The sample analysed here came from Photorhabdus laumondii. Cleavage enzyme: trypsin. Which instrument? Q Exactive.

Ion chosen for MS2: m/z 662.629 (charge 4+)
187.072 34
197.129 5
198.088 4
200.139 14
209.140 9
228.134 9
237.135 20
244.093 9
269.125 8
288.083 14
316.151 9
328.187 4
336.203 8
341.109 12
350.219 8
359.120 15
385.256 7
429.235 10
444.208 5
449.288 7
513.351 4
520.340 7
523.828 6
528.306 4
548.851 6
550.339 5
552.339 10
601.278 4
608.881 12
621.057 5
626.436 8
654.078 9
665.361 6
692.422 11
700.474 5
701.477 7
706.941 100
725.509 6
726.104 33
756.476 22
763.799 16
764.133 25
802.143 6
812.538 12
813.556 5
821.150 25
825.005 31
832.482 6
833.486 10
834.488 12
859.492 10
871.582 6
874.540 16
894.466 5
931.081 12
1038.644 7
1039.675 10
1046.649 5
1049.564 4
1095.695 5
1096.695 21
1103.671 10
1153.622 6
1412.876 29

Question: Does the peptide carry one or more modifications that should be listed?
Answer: No, there is none to report.

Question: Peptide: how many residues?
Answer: A total of 25 residues.

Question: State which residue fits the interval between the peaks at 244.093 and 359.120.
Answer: They sit 115.027 apart, and that matches aspartate (D) (residue mass 115.027).

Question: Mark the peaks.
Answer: 706.94 -> y13++, 187.07 -> b2, 726.10 -> y20+++, 825.01 -> y15++, 1412.88 -> y13, 821.15 -> y23+++, 764.13 -> y21+++ 13C, 756.48 -> y14++, 237.14 -> int. VH, 874.54 -> y16++, 763.80 -> y21+++, 359.12 -> b4, 288.08 -> int. DGD, 341.11 -> b4-H2O, 608.88 -> y11++, 931.08 -> y17++, 812.54 -> y7, 692.42 -> y19+++, 552.34 -> y10++, 859.49 -> y24+++, 1103.67 -> y10, 429.24 -> int. LTDV, 654.08 -> y18+++, 209.14 -> int. VH-CO, 316.15 -> int. TDV, 244.09 -> b3, 626.44 -> y5, 336.20 -> int. VHV, 350.22 -> int. LVH, 449.29 -> int. VLVH, 385.26 -> y3, 802.14 -> y22+++, 523.83 -> y9++, 725.51 -> y6, 1046.65 -> y9, 621.06 -> y17+++, 550.34 -> y15+++, 197.13 -> int. VP, 513.35 -> y4, 328.19 -> int. DVL

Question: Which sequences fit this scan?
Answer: {"ADGDLTDVLVHVPVIGPHSVIKPLR": "firm, 99%"}

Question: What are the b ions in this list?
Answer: b2, b3 and b4.

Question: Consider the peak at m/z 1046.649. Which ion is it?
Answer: At m/z 1046.649: y9, corresponding to the last 9 residues (PHSVIKPLR), charge 1+.

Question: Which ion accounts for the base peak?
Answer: m/z: 706.941 | Ion: y13++ | Description: the last 13 residues (PVIGPHSVIKPLR), charge 2+

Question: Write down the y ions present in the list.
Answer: y3, y4, y5, y6, y7, y9, y10, y11, y13, y14, y15, y16, y17, y18, y19, y20, y21, y22, y23 and y24.